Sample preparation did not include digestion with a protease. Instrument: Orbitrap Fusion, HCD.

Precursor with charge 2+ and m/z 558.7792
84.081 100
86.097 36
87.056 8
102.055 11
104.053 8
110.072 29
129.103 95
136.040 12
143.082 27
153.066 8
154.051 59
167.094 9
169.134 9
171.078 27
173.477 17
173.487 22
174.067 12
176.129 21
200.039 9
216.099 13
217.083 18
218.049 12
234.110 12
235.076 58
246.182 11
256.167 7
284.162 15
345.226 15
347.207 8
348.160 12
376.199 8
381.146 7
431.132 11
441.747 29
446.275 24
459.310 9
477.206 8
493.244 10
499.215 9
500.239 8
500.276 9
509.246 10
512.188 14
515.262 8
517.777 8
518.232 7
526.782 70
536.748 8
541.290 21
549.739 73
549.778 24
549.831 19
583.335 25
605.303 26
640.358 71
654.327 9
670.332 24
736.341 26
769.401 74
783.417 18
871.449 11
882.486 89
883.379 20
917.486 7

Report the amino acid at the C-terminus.
Valine, i.e. V.

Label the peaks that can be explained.
345.226 y(3) +ARV, 446.275 y(4) +T, 583.335 y(5) +H, 640.358 y(6) +G, 769.401 y(7) +E, 882.486 y(8) +L, 441.747 y(8)^2, 515.262 y(9)^2 +M(+15.99), 235.076 b(2) +SM(+15.99), 348.160 b(3) +L, 477.206 b(4) +E, 500.239 b(9)^2, 376.199 y(7)-H2O^2, 171.078 b(2)-CH4SO, 284.162 b(3)-CH4SO, 526.782 parent-CH4SO^2, 549.778 parent-H2O^2, 86.097 imm(L/I), 102.055 imm(E), 104.053 imm(M), 110.072 imm(H)

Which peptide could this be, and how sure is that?
- SM(+15.99)LEGHTARV (confident, 99%)

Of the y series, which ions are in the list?
y3, y4, y5, y6, y7, y8 and y9.

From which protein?
Fizzy-related protein homolog (FZR1, Q9UM11), residues 265 to 274.